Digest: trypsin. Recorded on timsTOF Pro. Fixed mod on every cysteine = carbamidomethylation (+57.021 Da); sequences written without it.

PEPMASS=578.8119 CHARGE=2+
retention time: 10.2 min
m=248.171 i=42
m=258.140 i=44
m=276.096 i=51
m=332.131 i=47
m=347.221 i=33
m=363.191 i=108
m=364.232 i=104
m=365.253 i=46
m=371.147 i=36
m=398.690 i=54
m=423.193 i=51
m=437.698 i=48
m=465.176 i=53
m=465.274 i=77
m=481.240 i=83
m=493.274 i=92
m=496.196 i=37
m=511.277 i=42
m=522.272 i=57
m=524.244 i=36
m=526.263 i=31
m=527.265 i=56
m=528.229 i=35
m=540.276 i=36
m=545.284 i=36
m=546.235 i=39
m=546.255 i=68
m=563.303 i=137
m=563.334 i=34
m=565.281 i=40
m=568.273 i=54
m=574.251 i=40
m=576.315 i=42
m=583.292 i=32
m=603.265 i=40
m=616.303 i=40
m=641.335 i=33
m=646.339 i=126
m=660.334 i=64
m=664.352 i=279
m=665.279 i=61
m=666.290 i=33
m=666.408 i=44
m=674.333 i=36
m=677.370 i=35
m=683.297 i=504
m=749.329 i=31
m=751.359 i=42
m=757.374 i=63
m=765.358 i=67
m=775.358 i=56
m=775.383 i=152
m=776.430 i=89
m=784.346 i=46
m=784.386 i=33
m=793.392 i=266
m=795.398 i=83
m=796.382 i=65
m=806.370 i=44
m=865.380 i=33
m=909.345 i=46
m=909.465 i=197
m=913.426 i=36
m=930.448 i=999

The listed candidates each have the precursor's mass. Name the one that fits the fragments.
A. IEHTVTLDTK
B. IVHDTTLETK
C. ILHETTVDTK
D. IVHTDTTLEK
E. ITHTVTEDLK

C, namely ILHETTVDTK. Number of matched b and y ions: 4 for A, 2 for B, 9 for C, 1 for D and 1 for E.

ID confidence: confident, 99%
Peaks accounted for: y3 363.191, b3 364.232, internal LHET 481.240, b4 493.274, y9^2+ 522.272, y5-18 545.284, y5 563.303, b5-18 576.315, y6-18 646.339, y6 664.352, b6-18 677.370, y7-18 775.383, b7-18 776.430, y7 793.392, b8 909.465, y8-17 913.426, y8 930.448